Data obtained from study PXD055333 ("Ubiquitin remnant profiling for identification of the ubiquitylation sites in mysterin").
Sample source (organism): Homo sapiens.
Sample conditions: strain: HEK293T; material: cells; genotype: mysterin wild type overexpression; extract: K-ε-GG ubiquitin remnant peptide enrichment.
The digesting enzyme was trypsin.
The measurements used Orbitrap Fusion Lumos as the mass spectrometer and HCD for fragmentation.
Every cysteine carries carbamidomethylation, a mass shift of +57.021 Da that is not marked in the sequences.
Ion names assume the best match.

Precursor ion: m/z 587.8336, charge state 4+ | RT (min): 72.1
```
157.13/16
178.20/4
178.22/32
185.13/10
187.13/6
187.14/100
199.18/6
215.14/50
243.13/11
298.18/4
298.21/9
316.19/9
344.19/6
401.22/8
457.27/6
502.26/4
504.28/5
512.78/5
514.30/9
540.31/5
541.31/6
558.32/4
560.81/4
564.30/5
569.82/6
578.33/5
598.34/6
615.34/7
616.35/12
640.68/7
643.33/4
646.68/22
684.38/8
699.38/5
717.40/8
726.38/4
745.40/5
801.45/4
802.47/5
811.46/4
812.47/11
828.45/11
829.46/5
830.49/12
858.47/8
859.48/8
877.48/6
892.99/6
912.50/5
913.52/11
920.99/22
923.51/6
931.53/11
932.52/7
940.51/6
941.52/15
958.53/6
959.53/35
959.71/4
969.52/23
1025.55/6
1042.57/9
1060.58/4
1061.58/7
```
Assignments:
- y8, 1061.58
- y13++, 828.45
- y15++, 920.99
- y16++, 969.52
- y16+++, 646.68
- y17+++, 684.38
- b2, 185.13
- b3, 298.21
- b10-NH3, 1060.58
- a2, 157.13
Possible sequences:
#1 ALLLPGQMRPPLATK[GG]TLEER, probability 0.90
Modifications: a diglycine remnant of ubiquitin on K15 | Chemical formula: C103H178N30O30S | Calculated mass: 2347.3046 Da | Precursor mass error: +0.3 ppm | Explained intensity: 20% | Protein: Zinc finger protein 40 (HIVEP1, P15822) | Protein positions: 728-747 | Measured neutral mass: 2347.305 Da | Order taken from the database: A1-L2, G6-Q7, M8-L12, A13-R20